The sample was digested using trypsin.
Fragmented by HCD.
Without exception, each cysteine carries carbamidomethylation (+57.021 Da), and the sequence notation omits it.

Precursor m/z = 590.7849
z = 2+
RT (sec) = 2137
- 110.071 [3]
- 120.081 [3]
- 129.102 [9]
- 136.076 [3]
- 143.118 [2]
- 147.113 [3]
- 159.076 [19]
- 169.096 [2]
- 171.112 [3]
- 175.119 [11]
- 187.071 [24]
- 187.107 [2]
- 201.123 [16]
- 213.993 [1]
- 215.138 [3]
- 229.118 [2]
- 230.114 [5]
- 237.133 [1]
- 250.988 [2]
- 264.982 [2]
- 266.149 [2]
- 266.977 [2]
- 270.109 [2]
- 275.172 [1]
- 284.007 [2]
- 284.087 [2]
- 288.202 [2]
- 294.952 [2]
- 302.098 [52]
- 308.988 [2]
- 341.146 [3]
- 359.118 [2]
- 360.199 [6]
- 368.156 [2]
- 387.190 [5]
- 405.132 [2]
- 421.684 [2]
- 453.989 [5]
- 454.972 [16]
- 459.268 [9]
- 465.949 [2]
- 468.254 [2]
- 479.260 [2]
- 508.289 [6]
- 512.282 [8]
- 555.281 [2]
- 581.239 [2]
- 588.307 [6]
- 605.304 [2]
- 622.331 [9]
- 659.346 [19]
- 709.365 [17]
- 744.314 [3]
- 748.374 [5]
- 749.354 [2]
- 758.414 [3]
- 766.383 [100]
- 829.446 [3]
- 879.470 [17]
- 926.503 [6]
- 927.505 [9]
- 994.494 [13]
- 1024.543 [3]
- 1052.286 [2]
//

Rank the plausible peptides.
DADIGSNGYIR
Est. probability: 99%

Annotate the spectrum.
136.08 imm. Y | 143.12 internal IG-CO | 159.08 a2 | 171.11 internal IG | 175.12 y1 | 187.07 b2 | 201.12 internal DI-CO | 229.12 internal DI | 284.09 b3-H2O | 288.20 y2 | 302.10 b3 | 508.29 y4 | 605.30 y5-NH3 | 622.33 y5 | 709.37 y6 | 748.37 y7-H2O | 749.35 y7-NH3 | 766.38 y7 | 879.47 y8 | 994.49 y9

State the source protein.
Protocadherin Fat 3 (FAT3, Q8TDW7), residues 3055 to 3065.

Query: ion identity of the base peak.
At m/z 766.383: y7, corresponding to the last 7 residues (GSNGYIR), charge 1+.

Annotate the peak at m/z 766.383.
m/z: 766.383 | Ion: y7 | Description: the last 7 residues (GSNGYIR), charge 1+